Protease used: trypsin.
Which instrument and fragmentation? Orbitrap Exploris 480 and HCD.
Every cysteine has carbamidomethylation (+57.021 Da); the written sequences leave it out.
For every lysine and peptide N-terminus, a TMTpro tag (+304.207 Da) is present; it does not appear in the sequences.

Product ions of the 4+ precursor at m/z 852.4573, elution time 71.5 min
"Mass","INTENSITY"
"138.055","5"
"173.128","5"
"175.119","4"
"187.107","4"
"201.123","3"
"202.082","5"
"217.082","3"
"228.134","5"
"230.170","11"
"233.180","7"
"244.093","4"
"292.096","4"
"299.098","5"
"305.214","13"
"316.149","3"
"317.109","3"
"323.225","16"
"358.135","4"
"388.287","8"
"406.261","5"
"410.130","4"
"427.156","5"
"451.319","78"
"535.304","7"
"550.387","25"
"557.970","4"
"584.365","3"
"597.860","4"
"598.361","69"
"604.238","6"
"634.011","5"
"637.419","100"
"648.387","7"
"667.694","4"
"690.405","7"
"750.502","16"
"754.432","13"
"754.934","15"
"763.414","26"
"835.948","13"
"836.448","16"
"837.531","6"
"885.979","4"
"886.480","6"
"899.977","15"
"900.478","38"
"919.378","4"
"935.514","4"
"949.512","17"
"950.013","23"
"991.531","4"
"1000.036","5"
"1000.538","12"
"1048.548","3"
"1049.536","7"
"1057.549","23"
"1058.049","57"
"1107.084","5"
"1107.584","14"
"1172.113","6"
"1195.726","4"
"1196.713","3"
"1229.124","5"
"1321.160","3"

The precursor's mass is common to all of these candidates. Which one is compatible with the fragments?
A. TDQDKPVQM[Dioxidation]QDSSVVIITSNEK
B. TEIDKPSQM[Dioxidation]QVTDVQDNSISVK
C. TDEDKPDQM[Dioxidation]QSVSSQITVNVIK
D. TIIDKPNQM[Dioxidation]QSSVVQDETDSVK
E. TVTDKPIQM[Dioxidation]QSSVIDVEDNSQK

TEIDKPSQM[Dioxidation]QVTDVQDNSISVK, candidate B.

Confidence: probable
Peak annotations: 173.128 VT-CO internal; 187.107 SV internal; 201.123 VT internal; 202.082 NS internal; 217.082 TD internal; 228.134 QV internal; 244.093 QD internal; 292.096 QM[Dioxidation] internal; 299.098 DNS-H2O internal; 305.214 intact tag; 316.149 VTD internal; 317.109 DNS internal; 358.135 QDN internal; 406.261 b1; 451.319 y1; 535.304 b2; 550.387 y2; 598.361 b5++; 604.238 PSQM[Dioxidation]Q internal; 637.419 y3; 648.387 b3; 690.405 b7++; 750.502 y4; 754.432 b8++; 754.934 b8++ isotope; 763.414 b4; 835.948 b9++; 836.448 b9++ isotope; 837.531 y5; 899.977 b10++; 949.512 b11++; 950.013 b11++ isotope; 991.531 b12-NH3++; 1000.036 b12++; 1048.548 b13-H2O++; 1057.549 b13++; 1107.084 b14++; 1195.726 b5